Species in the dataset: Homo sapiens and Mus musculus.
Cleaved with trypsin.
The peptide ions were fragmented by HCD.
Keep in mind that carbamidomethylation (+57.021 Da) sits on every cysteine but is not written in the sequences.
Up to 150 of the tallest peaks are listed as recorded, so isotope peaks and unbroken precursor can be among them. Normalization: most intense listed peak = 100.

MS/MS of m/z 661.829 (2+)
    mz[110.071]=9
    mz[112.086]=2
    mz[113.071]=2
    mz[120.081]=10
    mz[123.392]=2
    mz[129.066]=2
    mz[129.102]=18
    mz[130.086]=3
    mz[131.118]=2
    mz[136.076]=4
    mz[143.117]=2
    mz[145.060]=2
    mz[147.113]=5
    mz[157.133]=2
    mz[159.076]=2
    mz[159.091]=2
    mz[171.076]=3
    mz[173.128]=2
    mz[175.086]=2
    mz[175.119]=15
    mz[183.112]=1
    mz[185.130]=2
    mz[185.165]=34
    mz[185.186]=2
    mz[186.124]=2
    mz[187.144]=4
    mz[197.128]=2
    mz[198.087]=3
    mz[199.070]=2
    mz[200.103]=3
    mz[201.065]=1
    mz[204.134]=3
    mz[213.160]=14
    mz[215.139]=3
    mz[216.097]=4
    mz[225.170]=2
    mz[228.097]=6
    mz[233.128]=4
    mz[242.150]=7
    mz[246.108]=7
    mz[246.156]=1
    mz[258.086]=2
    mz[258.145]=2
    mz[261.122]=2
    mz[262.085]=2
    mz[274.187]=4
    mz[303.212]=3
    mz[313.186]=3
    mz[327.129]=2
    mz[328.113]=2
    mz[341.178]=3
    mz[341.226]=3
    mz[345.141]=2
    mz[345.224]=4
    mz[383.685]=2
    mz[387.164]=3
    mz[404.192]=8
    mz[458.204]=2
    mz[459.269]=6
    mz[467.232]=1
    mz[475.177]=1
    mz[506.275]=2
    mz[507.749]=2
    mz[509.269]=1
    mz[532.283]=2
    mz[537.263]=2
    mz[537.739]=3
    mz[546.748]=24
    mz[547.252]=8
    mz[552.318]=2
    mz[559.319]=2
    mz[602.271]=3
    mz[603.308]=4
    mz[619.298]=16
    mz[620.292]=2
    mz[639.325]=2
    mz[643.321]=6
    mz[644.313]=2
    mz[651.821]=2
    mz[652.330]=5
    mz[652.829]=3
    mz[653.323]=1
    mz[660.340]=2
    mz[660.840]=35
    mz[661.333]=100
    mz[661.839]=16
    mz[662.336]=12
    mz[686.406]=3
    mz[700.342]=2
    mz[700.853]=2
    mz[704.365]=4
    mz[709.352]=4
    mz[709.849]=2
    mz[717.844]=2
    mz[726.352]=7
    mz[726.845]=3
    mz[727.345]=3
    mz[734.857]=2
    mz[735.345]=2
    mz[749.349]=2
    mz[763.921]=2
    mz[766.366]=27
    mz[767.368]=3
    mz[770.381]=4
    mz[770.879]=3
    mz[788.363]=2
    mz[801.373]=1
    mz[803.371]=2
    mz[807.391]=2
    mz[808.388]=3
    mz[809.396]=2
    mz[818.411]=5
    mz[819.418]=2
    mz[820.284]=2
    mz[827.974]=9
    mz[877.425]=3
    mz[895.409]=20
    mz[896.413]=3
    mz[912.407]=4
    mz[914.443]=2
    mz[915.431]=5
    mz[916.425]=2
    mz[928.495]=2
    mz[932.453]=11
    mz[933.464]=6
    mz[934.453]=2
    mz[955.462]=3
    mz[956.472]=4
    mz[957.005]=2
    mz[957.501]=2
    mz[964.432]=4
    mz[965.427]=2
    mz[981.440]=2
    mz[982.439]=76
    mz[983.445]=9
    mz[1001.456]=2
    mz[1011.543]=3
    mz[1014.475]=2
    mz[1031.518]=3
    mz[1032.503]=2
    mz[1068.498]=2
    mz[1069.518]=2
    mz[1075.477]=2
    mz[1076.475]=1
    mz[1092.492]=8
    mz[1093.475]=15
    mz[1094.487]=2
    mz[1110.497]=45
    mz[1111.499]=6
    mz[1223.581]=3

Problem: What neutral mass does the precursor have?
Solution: It is 1321.643 Da, since (m/z − 1.00728) × 2 gives that value.

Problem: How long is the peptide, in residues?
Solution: 11 residues long.

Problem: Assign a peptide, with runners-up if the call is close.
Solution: VLQSEFCNAVR, probability 0.99

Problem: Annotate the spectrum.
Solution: 982.439 is y8; 1110.497 is y9; 185.165 is a2; 766.366 is y6; 546.748 is y9-H2O++; 895.409 is y7; 619.298 is y5; 1093.475 is y9-NH3; 175.119 is y1; 213.160 is b2; 120.081 is F immonium; 983.445 is y8 13C; 547.252 is y9-H2O++ 13C; 1092.492 is y9-H2O; 242.150 is internal LQ; 459.269 is y4; 1111.499 is y9 13C; 216.097 is internal QS; 704.365 is b6; 964.432 is y8-H2O; 345.224 is y3; 274.187 is y2; 1223.581 is y10; 767.368 is y6 13C; 602.271 is y5-NH3; 198.087 is internal QS-H2O; 896.413 is y7 13C; 1094.487 is y9-NH3 13C; 965.427 is y8-H2O 13C; 383.685 is y6++; 327.129 is internal QSE-H2O; 345.141 is internal QSE; 112.086 is R-NH3 immonium

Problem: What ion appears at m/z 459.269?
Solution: m/z: 459.269 | Ion: y4 | Description: the last 4 residues (NAVR), charge 1+

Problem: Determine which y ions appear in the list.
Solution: y1, y2, y3, y4, y5, y6, y7, y8, y9 and y10.

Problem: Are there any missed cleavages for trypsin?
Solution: There are none.